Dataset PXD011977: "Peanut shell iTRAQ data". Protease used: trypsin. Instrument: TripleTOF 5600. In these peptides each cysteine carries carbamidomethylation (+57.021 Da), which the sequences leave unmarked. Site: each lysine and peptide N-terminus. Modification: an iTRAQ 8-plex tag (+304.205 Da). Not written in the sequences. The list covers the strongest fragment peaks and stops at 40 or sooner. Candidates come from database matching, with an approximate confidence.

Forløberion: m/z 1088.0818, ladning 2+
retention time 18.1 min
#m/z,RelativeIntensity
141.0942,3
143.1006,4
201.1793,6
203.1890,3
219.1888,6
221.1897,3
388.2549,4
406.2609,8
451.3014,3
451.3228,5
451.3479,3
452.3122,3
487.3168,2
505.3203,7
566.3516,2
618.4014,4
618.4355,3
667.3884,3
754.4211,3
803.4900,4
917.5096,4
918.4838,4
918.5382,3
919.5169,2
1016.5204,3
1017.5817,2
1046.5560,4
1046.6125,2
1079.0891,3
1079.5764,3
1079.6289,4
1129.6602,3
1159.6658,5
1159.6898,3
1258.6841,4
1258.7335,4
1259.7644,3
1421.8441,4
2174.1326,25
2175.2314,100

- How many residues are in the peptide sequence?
  Residue count: 14.

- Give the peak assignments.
  - y1, 451.32
- y2, 566.35
- y3, 667.39
- y4, 754.42
- y7, 1129.66
- b1, 406.26
- b2, 505.32
- b3, 618.40
- b5, 803.49
- b8, 1159.67
- b9, 1258.73
- b2-H2O, 487.32
- parent-H2O^2+, 1079.09
- parent-NH3^2+, 1079.58

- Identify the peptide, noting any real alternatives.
  TVIGQDQIVYSTDK (very strong, 99%)

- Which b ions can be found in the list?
  b1, b2, b3, b5, b8 and b9.